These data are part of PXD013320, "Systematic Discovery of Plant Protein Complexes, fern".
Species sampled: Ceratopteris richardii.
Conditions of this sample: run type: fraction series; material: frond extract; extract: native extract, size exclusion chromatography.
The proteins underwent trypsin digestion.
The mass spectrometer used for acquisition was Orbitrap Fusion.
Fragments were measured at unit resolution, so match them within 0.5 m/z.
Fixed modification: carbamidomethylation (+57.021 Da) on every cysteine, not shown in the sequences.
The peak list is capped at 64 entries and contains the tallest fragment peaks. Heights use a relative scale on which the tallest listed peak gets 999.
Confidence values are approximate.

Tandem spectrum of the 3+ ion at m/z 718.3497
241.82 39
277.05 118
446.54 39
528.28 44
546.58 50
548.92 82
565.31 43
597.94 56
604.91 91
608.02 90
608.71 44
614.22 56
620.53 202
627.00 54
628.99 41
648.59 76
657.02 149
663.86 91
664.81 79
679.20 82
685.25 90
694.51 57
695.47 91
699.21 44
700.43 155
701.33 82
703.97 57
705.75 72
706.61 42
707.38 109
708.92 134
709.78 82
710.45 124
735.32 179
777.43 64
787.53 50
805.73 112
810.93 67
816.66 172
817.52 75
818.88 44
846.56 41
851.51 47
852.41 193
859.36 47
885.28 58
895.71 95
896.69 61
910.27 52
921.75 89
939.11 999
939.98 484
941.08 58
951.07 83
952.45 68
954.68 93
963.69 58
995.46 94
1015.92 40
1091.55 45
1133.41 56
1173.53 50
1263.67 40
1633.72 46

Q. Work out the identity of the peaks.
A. [(277.05, "b(2)"), (685.25, "b(6)"), (735.32, "y(13)^2"), (816.66, "y(14)^2"), (852.41, "y(15)^2 or b(15)-H2O^2"), (895.71, "y(16)^2"), (939.11, "y(17)^2"), (952.45, "b(9)"), (954.68, "b(17)^2")]

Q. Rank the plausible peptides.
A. YLSSAYPGIADHWYPADVK (prob. 0.99)